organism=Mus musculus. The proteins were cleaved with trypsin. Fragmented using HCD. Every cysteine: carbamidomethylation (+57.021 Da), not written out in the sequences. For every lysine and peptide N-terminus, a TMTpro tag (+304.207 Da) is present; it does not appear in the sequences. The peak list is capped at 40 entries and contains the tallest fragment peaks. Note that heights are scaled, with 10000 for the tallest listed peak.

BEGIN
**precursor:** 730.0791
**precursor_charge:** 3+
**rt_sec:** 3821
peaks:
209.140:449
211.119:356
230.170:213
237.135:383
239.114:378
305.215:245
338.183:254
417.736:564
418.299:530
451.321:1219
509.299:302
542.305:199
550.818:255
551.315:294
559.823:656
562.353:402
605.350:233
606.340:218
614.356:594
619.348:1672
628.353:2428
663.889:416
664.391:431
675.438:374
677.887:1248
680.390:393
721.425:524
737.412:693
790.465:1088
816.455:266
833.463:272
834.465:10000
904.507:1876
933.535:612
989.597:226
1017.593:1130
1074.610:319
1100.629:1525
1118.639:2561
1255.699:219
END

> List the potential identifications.
IGSLDNITHVPGGGN[+0.9840]K
Chance of being right: 0.95

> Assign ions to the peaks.
209.140: internal HV-CO
211.119: internal TH-CO
237.135: internal HV
239.114: internal TH
305.215: cleaved tag
338.183: internal THV
417.736: y(6)^2+
418.299: b(1)
451.321: y(1)
562.353: b(3)
606.340: y(3)-NH3
619.348: b(9)-H2O^2+
628.353: b(9)^2+
675.438: b(4)
677.887: b(10)^2+
680.390: y(4)
737.412: y(5)
790.465: b(5)
834.465: y(6)
904.507: b(6)
933.535: y(7)
989.597: a(7)
1017.593: b(7)
1100.629: b(8)-H2O
1118.639: b(8)
1255.699: b(9)

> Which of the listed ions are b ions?
b1, b3, b4, b5, b6, b7, b8, b9 and b10.